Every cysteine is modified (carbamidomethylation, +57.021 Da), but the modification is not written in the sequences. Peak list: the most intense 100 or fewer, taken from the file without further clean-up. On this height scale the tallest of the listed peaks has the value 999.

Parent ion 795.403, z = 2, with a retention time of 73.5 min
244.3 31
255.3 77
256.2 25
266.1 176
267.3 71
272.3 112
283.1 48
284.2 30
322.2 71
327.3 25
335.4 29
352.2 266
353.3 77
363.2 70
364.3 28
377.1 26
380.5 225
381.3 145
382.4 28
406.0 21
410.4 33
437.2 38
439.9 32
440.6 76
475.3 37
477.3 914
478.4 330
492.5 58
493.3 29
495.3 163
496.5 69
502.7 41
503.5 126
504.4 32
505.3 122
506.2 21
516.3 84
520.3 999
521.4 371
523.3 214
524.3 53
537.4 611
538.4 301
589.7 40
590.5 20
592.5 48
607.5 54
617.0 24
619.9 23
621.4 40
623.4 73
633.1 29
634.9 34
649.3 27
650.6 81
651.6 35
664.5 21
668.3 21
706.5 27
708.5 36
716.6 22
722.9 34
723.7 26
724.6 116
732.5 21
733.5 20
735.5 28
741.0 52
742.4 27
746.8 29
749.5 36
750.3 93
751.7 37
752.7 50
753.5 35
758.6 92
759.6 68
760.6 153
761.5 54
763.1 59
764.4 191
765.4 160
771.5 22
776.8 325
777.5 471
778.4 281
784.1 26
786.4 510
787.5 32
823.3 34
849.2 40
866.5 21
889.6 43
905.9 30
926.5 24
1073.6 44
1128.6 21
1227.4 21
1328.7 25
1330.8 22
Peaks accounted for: no ion series assigned
Best match: unknown

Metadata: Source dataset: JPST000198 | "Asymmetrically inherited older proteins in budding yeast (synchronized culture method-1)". The sample material stems from Saccharomyces cerevisiae. Protein cleavage by trypsin. Acquisition was done on LTQ Orbitrap. Low-resolution MS/MS; allow 0.5 m/z on fragment masses.